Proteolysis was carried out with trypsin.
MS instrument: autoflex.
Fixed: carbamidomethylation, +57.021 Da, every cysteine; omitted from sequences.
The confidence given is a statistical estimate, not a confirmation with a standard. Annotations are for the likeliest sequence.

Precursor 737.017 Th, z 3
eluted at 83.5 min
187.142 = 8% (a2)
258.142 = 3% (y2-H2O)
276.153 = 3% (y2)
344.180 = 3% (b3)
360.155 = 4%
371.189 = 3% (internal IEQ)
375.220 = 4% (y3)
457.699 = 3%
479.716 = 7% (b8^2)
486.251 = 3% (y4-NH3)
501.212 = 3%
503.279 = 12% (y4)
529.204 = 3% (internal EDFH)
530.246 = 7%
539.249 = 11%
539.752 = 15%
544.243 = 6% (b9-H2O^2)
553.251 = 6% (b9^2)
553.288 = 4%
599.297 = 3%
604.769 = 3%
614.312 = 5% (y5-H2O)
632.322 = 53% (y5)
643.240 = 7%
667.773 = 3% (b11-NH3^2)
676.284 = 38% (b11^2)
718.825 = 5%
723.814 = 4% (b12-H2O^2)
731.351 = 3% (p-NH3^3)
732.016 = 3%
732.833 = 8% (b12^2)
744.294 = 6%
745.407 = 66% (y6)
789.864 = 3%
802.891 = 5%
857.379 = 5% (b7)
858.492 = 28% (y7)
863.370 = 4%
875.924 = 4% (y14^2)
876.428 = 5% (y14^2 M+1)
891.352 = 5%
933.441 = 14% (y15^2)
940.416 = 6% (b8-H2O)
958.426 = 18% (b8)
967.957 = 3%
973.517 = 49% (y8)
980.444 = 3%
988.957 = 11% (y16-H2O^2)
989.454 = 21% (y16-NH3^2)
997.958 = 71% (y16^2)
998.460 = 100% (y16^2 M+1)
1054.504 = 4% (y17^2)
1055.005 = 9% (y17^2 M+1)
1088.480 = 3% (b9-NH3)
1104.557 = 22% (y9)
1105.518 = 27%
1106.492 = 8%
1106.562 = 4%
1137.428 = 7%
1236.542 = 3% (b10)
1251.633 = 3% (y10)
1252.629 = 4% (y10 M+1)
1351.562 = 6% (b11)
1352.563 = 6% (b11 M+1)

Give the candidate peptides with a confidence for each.
TIEDFHNTFMDLIEQVEK (confident, 99%)

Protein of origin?
Ubiquitin thioesterase OTUB1 (OTUB1, Q96FW1), residues 134 to 151.

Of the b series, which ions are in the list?
b3, b7, b8, b9, b10, b11 and b12.